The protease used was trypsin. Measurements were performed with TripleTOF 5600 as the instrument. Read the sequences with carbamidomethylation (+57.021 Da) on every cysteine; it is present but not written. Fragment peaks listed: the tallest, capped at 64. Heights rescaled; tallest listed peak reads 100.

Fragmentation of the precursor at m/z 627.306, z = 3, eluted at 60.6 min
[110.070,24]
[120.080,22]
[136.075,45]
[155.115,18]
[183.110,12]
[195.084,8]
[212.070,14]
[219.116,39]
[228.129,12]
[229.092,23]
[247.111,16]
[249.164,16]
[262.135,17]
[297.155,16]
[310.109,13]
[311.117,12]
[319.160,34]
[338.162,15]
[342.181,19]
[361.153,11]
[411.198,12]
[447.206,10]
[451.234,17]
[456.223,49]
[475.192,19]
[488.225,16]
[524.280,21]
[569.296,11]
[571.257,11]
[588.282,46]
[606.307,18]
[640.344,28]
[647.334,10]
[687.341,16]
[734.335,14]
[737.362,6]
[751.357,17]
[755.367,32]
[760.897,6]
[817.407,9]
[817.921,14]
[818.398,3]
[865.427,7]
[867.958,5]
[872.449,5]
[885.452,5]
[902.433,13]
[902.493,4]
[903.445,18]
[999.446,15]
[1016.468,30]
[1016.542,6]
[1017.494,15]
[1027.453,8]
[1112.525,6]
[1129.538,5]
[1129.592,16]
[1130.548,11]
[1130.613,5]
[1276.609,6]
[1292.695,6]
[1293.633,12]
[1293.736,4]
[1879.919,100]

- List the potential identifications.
  M(+15.99)VNNIYLNFDALHGDK
Reliability: 99%

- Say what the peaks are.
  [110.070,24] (imm. H)
[120.080,22] (imm. F)
[136.075,45] (imm. Y)
[155.115,18] (unassigned)
[183.110,12] (unassigned)
[195.084,8] (unassigned)
[212.070,14] (unassigned)
[219.116,39] (a2)
[228.129,12] (unassigned)
[229.092,23] (internal NN)
[247.111,16] (b2)
[249.164,16] (unassigned)
[262.135,17] (y2)
[297.155,16] (b3-CH4SO)
[310.109,13] (unassigned)
[311.117,12] (unassigned)
[319.160,34] (y3)
[338.162,15] (unassigned)
[342.181,19] (unassigned)
[361.153,11] (b3)
[411.198,12] (b4-CH4SO)
[447.206,10] (unassigned)
[451.234,17] (unassigned)
[456.223,49] (y4)
[475.192,19] (b4)
[488.225,16] (unassigned)
[524.280,21] (b5-CH4SO)
[569.296,11] (y5)
[571.257,11] (b5-NH3)
[588.282,46] (b5)
[606.307,18] (unassigned)
[640.344,28] (y6)
[647.334,10] (unassigned)
[687.341,16] (b6-CH4SO)
[734.335,14] (unassigned)
[737.362,6] (y7-H2O)
[751.357,17] (b6)
[755.367,32] (y7)
[760.897,6] (unassigned)
[817.407,9] (y14(2+))
[817.921,14] (unassigned)
[818.398,3] (unassigned)
[865.427,7] (unassigned)
[867.958,5] (unassigned)
[872.449,5] (unassigned)
[885.452,5] (unassigned)
[902.433,13] (y8)
[902.493,4] (unassigned)
[903.445,18] (unassigned)
[999.446,15] (y9-NH3)
[1016.468,30] (y9)
[1016.542,6] (unassigned)
[1017.494,15] (unassigned)
[1027.453,8] (unassigned)
[1112.525,6] (y10-NH3)
[1129.538,5] (unassigned)
[1129.592,16] (unassigned)
[1130.548,11] (unassigned)
[1130.613,5] (unassigned)
[1276.609,6] (unassigned)
[1292.695,6] (unassigned)
[1293.633,12] (unassigned)
[1293.736,4] (unassigned)
[1879.919,100] (unassigned)